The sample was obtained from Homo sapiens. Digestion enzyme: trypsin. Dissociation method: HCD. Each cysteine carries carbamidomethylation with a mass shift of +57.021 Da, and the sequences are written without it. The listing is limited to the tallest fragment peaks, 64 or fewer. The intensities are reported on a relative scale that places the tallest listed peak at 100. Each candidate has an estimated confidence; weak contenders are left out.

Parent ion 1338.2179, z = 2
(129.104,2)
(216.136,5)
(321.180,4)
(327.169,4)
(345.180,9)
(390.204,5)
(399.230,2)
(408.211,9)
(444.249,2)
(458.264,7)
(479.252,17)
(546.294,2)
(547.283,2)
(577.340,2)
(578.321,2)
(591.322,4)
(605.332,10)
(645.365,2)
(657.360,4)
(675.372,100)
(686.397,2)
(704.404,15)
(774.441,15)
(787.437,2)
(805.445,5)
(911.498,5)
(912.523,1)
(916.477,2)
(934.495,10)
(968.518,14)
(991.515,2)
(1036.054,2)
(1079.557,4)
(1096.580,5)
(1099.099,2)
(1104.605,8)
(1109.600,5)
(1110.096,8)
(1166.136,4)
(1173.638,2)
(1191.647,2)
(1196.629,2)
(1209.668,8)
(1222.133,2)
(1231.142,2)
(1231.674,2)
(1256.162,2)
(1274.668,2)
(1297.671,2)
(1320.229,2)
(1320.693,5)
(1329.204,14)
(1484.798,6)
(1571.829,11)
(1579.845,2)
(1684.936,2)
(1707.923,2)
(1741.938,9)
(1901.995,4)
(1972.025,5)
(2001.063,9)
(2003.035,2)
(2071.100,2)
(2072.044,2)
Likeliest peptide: SKEIFVTEGLSFQLQGHVPVASSSK
Chance of being right: 0.99
Alternative assignments: none
Molecular formula: C120H191N31O38; Calculated mass: 2674.3966 Da; Share of listed intensity explained: 92%; Cleavages seen: 20 of 24; Taxon: Homo sapiens; Measured neutral mass: 2674.421 Da; Order not fixed by the main ion series: S1-K2, F12-Q13, S23-K25
Ion assignments: 129.104 y1-H2O, 216.136 b2, 321.180 y3, 327.169 b3-H2O, 345.180 b3, 390.204 y4-H2O, 408.211 y4, 458.264 b4, 479.252 y5, 577.340 a5, 578.321 y6, 605.332 b5, 657.360 y7-H2O, 675.372 y7, 686.397 b6-H2O, 704.404 b6, 774.441 y8, 787.437 b7-H2O, 805.445 b7, 911.498 y9, 916.477 b8-H2O, 934.495 b8, 968.518 y10, 991.515 b9, 1036.054 y20++, 1079.557 y11-NH3, 1096.580 y11, 1099.099 b20++, 1104.605 b10, 1109.600 y21++, 1110.096 y21++ isotope, 1166.136 y22++, 1173.638 b11-H2O, 1191.647 b11, 1209.668 y12, 1222.133 y23-NH3++, 1256.162 b24-H2O++, 1320.693 b12-H2O, 1329.204 prec-H2O++, 1484.798 y14, 1571.829 y15, 1579.845 b14, 1684.936 y16, 1707.923 b15, 1741.938 y17, 1901.995 b17, 1972.025 y19, 2001.063 b18, 2071.100 y20